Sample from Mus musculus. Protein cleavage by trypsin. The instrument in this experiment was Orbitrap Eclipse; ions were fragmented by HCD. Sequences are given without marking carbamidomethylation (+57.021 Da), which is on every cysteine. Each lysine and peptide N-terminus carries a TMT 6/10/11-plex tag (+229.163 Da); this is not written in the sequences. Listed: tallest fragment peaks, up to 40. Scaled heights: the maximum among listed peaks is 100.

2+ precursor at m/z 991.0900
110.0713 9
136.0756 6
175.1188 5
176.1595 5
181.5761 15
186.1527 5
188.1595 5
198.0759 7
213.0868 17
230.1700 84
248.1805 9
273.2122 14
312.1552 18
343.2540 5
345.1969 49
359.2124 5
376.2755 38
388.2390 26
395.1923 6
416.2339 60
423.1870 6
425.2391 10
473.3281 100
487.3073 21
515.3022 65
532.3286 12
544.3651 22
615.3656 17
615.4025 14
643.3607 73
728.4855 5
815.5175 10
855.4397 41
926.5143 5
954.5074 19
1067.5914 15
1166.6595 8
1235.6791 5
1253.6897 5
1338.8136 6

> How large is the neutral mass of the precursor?
1980.165 Da, which is the difference m/z − 1.00728 multiplied by 2.

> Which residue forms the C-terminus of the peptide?
Lysine, symbol K.

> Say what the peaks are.
213.0868 internal-PD
230.1700 intact tag
312.1552 internal-PDV
345.1969 b(1)+
376.2755 y(1)+
388.2390 a(2)+
416.2339 b(2)+
425.2391 internal-PDVL
473.3281 y(2)+
487.3073 a(3)+
515.3022 b(3)+
544.3651 y(3)+
615.3656 a(4)+
615.4025 y(4)+
643.3607 b(4)+
728.4855 y(5)+
815.5175 y(6)+
855.4397 b(6)+
926.5143 a(7)+
954.5074 b(7)+
1067.5914 b(8)+
1166.6595 b(9)+
1235.6791 b(10)-H2O+
1253.6897 b(10)+
1338.8136 y(11)+

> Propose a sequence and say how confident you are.
DAVQPDVLVSLAAPK (confidence 99%)

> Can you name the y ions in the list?
y1, y2, y3, y4, y5, y6 and y11.